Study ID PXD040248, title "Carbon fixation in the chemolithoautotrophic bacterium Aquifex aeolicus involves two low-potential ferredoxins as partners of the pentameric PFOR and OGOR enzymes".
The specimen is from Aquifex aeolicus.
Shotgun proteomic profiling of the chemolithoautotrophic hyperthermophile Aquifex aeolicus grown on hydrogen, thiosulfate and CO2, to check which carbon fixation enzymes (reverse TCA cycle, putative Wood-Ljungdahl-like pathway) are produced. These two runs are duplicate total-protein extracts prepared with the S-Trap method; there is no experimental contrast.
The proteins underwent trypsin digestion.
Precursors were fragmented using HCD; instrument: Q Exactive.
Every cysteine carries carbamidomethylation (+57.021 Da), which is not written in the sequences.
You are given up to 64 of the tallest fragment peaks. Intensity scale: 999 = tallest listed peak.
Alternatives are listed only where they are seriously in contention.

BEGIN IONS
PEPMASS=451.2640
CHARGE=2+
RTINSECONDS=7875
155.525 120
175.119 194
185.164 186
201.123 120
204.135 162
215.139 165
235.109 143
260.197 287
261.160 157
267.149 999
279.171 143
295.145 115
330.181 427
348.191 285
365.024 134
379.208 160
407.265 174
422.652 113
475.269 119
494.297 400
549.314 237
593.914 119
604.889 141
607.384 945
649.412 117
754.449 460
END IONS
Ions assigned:
- 260.197: y2
- 407.265: y3
- 494.297: y4
- 607.384: y5
- 754.449: y6
- 295.145: b2
- 267.149: a2
- 201.123: IS internal
- 235.109: SF internal
- 261.160: FI internal
- 330.181: FIS-H2O internal
- 348.191: FIS internal
Hits: {"FFISFLK": 0.99}
Modifications: none; Calculated monoisotopic mass: 900.5109 Da; Precursor mass error: +2.8 ppm; Matched intensity: 68%; Source protein: Formate dehydrogenase alpha subunit (fdoG, O67146); Residues: 508-514; Order not fixed by the main ion series: L6-K7